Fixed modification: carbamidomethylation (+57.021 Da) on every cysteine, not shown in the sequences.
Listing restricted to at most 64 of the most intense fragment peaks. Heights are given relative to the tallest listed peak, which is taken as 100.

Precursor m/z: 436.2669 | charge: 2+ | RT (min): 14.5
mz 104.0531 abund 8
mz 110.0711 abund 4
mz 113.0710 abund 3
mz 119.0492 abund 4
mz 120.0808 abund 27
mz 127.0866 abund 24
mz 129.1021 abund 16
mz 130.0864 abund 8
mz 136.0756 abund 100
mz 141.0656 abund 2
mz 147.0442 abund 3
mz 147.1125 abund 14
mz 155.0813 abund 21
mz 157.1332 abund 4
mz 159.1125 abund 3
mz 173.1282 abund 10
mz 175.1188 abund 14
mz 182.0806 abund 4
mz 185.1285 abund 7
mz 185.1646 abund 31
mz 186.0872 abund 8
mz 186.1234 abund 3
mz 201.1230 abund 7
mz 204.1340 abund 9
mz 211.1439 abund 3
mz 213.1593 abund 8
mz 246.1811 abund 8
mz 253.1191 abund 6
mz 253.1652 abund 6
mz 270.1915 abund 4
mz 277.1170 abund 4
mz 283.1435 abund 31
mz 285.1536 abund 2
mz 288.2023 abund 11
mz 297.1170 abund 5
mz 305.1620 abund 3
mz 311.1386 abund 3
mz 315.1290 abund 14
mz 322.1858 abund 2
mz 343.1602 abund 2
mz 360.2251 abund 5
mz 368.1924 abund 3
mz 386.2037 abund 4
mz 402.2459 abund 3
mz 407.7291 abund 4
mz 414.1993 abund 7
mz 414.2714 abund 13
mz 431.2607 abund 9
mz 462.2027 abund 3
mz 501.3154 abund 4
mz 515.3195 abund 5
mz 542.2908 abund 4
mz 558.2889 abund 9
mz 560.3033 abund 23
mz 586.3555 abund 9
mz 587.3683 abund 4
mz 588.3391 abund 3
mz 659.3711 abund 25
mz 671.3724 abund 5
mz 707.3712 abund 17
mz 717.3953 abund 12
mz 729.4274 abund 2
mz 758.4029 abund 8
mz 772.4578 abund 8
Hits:
1. VLANEVVK, probability 99%
Modified residues: none
Molecular formula: C39H70N10O12
Calculated mass: 870.5175 Da
Mass error: +2.0 ppm
Observed mass: 870.519 Da
Interpreted peaks:
147.1125	y(1)
246.1811	y(2)
588.3391	y(5)
659.3711	y(6)
772.4578	y(7)
213.1593	b(2)
129.1021	y(1)-H2O
130.0864	y(1)-NH3
185.1646	a(2)
Likely interfering peptide: YFEANVK [z=2] - b(2) 311.1386, y(3) 360.2251, y(4) 431.2607, y(5) 560.3033, y(6) 707.3712

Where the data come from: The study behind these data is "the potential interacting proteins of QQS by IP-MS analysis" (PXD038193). The origin of the sample is Arabidopsis thaliana. Conditions of this sample: material: anthers; time: flower stage 12-15; genotype: QQS overexpression (35S:QQS-GFP); extract: anti-GFP immunoprecipitation. Digestion protease: trypsin. How were the spectra acquired? On LTQ, using HCD.